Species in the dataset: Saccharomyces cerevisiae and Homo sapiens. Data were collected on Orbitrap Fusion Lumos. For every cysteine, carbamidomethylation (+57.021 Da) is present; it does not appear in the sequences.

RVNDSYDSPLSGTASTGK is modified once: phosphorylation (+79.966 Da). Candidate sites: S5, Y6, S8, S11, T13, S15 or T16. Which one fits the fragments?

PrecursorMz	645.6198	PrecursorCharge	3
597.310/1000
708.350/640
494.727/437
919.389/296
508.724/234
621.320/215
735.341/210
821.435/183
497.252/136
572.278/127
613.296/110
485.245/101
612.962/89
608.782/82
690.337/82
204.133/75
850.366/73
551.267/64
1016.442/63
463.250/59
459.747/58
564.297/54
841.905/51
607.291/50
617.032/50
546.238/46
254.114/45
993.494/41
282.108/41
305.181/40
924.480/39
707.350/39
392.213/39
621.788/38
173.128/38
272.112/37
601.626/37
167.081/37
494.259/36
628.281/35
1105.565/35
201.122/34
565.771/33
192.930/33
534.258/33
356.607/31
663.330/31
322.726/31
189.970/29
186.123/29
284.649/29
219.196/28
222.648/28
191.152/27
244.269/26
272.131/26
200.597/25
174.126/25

It is S8, and not Y6, that fits b6 at 735.341 and b7 at 850.366. b5 at 572.278, b6 at 735.341 and b7 at 850.366: consistent with S8, not with S5. The observation of y10^2 at 459.747, y8 at 708.350 and y9 at 821.435 is consistent with S8 and inconsistent with S11. Modified at S8: RVNDSYDS[Phospho]PLSGTASTGK.

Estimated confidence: 99%
Fragment matches:
173.128,internal LS-CO
186.123,y2-H2O
201.122,internal LS
204.133,y2
305.181,y3
392.213,y4
459.747,y10^2
463.250,y5
485.245,b4
494.259,y11-H3PO4^2
508.724,b9-H3PO4^2
564.297,y6
572.278,b5
608.782,b11-H3PO4^2
612.962,precursor-H3PO4^3
613.296,precursor-H3PO4^3 iso1
621.320,y7
690.337,y8-H2O
707.350,a6
708.350,y8
735.341,b6
821.435,y9
850.366,b7
919.389,b8-H3PO4
1016.442,b9-H3PO4